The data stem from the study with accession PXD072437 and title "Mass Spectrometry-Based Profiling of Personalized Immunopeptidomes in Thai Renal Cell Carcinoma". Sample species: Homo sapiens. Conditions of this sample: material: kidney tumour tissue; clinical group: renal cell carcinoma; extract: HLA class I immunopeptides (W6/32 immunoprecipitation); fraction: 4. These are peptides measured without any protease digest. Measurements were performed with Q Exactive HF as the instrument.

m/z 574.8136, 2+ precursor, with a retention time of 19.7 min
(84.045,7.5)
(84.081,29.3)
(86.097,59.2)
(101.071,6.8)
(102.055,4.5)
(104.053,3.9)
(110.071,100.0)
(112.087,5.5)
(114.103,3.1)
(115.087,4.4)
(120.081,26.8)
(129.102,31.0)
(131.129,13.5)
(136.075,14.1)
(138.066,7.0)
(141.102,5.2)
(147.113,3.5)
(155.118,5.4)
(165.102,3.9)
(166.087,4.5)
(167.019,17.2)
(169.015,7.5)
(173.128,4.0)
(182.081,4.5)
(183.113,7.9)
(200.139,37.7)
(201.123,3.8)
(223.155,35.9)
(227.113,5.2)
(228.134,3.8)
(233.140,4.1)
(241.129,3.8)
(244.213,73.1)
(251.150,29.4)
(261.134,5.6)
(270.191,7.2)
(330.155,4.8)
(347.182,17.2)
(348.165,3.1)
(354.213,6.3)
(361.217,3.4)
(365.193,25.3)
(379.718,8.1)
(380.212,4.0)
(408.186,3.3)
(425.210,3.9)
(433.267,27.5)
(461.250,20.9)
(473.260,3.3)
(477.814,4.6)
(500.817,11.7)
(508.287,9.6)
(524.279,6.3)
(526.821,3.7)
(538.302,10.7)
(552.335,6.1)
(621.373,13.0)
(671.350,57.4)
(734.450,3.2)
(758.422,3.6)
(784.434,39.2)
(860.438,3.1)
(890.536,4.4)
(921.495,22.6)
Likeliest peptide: NIHIFVSRY (99%)
Formula: C54H81N15O13 | Theoretical neutral mass: 1147.6138 Da | Precursor mass error: -1.0 ppm | Protein: WASH complex subunit 4 (WASHC4, Q2M389) | Species: Homo sapiens | Precursor neutral mass: 1147.613 Da | Order not fixed by the main ion series: N1-I2, S7-R8
Peak identities: 110.071 = imm(H), 86.097 = imm(L/I), 671.350 = y5, 784.434 = y6, 200.139 = a2, 223.155 = int(IH-CO), 251.150 = int(IH), 120.081 = imm(F), 365.193 = b3, 921.495 = y7, 461.250 = y7^2, 347.182 = b3-H2O, 136.075 = imm(Y), 524.279 = y4, 112.087 = imm(R-NH3), 182.081 = y1, 425.210 = y3, 228.134 = b2, 408.186 = y3-NH3, 348.165 = b3-NH3